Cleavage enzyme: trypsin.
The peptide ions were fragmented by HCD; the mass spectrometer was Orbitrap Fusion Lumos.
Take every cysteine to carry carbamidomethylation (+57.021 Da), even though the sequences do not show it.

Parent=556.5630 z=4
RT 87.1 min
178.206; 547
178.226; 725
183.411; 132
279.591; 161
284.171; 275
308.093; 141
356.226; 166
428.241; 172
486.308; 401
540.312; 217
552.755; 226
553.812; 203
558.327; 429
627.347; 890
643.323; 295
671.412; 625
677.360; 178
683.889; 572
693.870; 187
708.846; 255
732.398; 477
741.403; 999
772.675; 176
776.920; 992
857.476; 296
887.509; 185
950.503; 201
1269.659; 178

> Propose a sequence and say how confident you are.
{"K[+114.0429]LTTLADLFRPPIDLMHK": 0.99}

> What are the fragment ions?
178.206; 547 ?
178.226; 725 ?
183.411; 132 ?
279.591; 161 ?
284.171; 275 y2
308.093; 141 ?
356.226; 166 b2
428.241; 172 ?
486.308; 401 ?
540.312; 217 b4-H2O
552.755; 226 ?
553.812; 203 y9²⁺
558.327; 429 b4
627.347; 890 y10²⁺
643.323; 295 y5
671.412; 625 b5
677.360; 178 ?
683.889; 572 y11²⁺
693.870; 187 ?
708.846; 255 ?
732.398; 477 y12-H2O²⁺
741.403; 999 y12²⁺
772.675; 176 ?
776.920; 992 y13²⁺
857.476; 296 b7
887.509; 185 ?
950.503; 201 ?
1269.659; 178 ?

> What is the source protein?
UBX domain-containing protein 7 (UBXN7, O94888), residues 134 to 151.